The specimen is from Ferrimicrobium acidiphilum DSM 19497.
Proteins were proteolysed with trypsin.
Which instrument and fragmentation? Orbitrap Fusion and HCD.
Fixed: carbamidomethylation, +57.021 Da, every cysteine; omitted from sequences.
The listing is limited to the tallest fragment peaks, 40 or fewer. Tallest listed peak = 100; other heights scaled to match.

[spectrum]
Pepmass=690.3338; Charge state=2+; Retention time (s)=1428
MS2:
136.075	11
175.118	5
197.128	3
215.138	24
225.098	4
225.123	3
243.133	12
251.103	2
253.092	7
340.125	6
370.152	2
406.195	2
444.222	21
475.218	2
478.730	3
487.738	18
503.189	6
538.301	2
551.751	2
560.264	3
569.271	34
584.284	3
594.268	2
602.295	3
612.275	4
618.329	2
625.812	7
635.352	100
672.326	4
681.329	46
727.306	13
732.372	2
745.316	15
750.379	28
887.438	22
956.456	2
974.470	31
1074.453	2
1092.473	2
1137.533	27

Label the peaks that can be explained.
136.08 Y immonium, 175.12 y1, 215.14 a2, 225.10 int(SH), 225.12 b2-H2O, 243.13 b2, 251.10 int(YS), 253.09 int(HD), 340.13 int(SHD), 406.20 b3, 444.22 y7²⁺, 475.22 b4-H2O, 478.73 y8-H2O²⁺, 487.74 y8²⁺, 503.19 int(YSHD), 538.30 y4, 560.26 y9-H2O²⁺, 569.27 y9²⁺, 594.27 b10-H2O²⁺, 612.28 b5-H2O, 618.33 y5-NH3, 625.81 y10²⁺, 635.35 y5, 681.33 p-H2O²⁺, 727.31 b6-H2O, 732.37 y6-H2O, 745.32 b6, 750.38 y6, 887.44 y7, 956.46 y8-H2O, 974.47 y8, 1074.45 b9-H2O, 1092.47 b9, 1137.53 y9

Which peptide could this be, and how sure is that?
1. EIYSHDPSYIR (0.99)

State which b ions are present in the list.
b2, b3, b6 and b9.

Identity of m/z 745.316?
The peak at m/z 745.316 comes from b6, that is, the first 6 residues (EIYSHD), charge 1+.

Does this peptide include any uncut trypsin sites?
Count: 0.